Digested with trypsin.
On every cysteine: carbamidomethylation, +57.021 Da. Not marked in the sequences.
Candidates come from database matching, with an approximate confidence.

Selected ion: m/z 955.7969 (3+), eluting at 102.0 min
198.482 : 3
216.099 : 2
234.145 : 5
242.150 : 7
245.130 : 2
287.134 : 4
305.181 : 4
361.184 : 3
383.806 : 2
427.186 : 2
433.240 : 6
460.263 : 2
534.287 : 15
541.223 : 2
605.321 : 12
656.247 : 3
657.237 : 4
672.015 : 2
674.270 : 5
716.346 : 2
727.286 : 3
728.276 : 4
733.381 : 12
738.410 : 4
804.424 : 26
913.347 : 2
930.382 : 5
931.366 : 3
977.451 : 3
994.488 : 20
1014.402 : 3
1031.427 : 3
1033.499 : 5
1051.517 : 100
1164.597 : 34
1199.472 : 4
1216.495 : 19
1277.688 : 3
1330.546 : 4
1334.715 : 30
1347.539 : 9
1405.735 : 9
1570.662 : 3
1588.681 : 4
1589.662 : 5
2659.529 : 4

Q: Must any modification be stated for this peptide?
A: Yes (oxidation to kynurenine on W20).

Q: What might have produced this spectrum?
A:
  QSIDDDAGQTGQMLAGLLGW(kyn)AQATQASK [0.90]

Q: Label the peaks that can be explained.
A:
- b2, 216.099
- y2, 234.145
- LAG internal, 242.150
- ML internal, 245.130
- GQT internal, 287.134
- y3, 305.181
- LGW(kyn) internal, 361.184
- b4-NH3, 427.186
- y4, 433.240
- y5, 534.287
- b5-H2O, 541.223
- y6, 605.321
- b6-H2O, 656.247
- b6-NH3, 657.237
- b6, 674.270
- y7-NH3, 716.346
- b7-H2O, 727.286
- b7-NH3, 728.276
- y7, 733.381
- y8, 804.424
- b9-NH3, 913.347
- b9, 930.382
- y9-NH3, 977.451
- y9, 994.488
- b10-NH3, 1014.402
- b10, 1031.427
- y10-H2O, 1033.499
- y10, 1051.517
- y11, 1164.597
- b12-NH3, 1199.472
- b12, 1216.495
- y12, 1277.688
- b13-NH3, 1330.546
- y13, 1334.715
- b13, 1347.539
- y14, 1405.735
- b16-H2O, 1570.662
- b16, 1588.681

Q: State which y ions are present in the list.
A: y2, y3, y4, y5, y6, y7, y8, y9, y10, y11, y12, y13 and y14.

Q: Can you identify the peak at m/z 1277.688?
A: At m/z 1277.688: y12, corresponding to the last 12 residues (LLGWAQATQASK), charge 1+.

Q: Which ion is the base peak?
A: The ion observed at m/z 1051.517 is y10. It represents the last 10 residues (GWAQATQASK), charge 1+.

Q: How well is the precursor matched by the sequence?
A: theoretical_mz=955.7943; error=+2.7 ppm.